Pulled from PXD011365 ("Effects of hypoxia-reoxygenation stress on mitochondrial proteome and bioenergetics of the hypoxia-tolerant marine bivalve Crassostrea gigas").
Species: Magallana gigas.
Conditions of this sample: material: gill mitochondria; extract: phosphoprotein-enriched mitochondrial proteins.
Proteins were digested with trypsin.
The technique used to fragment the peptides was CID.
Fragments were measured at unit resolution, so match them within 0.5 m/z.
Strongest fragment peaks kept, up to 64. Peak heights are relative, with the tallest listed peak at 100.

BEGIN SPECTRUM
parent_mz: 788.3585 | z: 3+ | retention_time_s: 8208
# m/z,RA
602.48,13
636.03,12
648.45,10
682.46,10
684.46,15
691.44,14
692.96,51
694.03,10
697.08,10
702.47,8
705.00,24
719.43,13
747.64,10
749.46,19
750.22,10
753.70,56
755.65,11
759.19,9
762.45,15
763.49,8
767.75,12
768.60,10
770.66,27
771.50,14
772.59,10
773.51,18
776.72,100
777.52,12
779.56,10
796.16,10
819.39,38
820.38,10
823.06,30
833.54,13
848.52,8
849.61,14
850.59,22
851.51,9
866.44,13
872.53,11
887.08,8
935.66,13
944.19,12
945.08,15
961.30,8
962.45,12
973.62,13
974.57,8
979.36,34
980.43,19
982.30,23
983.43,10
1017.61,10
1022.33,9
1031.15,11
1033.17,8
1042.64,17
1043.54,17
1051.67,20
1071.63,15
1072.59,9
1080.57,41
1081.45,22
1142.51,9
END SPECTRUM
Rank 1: (+57.02)-GFTLDQFINQC(+57.02)YGNTEDVGK (low); else GFTLD(+57.02)QFINQC(+57.02)YGNTEDVGK (very low)
The site of the modification is ambiguous.
Measured neutral mass: 2362.054 Da
What each peak is, taking the likeliest candidate: {"y_6": 648.45, "y_7": 762.45, "y_8": 819.39, "y_9": 982.30, "y_10": 1142.51, "y_11^2+": 636.03, "y_12^2+": 692.96, "y_13^2+": 749.46, "y_14^2+": 823.06, "y_15^2+": 887.08, "y_18^2+": 1051.67, "b_6": 719.43, "b_7": 866.44, "b_8": 979.36, "b_16^2+": 973.62, "b_17^2+": 1031.15, "b_18^2+": 1080.57, "y_7 isotope": 763.49, "y_8 isotope": 820.38, "b_8 isotope": 980.43, "y_9 isotope": 983.43}